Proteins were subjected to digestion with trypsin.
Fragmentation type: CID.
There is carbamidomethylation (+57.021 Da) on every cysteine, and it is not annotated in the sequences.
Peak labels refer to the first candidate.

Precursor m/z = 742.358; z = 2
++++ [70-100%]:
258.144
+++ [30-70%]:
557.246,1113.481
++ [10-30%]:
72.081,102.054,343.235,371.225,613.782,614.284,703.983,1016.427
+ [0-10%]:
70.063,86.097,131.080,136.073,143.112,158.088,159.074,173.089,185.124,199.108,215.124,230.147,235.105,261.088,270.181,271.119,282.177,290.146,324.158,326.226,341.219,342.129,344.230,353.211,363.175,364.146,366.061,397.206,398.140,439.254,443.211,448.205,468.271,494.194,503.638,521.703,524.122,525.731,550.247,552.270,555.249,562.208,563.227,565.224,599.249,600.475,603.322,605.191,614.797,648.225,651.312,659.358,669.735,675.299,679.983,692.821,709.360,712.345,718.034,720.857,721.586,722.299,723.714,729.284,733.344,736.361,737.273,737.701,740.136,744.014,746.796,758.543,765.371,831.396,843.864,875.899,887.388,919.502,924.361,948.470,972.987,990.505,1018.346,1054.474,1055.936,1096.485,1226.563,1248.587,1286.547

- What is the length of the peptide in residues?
  Its length is 13 residues.

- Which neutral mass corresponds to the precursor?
  1482.701 Da, found by subtracting 1.00728 from the m/z and multiplying the difference by 2.

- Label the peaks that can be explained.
  290.146 y(2) +DR
552.270 y(4) +VY
887.388 y(7) +GYD
1016.427 y(8) +E
1113.481 y(9) +P
557.246 y(9)^2
1226.563 y(10) +L
613.782 y(10)^2
159.074 b(2) +TG
258.144 b(3) +V
371.225 b(4) +L
353.211 b(4)-H2O
131.080 a(2)
230.147 a(3)
343.235 a(4)
733.344 p-H2O^2
270.181 int GVL
397.206 int LPEG
439.254 int VLPE
562.208 int PEGYD
70.063 imm(P)
72.081 imm(V)
86.097 imm(L/I)
102.054 imm(E)
136.073 imm(Y)

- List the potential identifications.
  TGVLPEGYDVYDR - 99%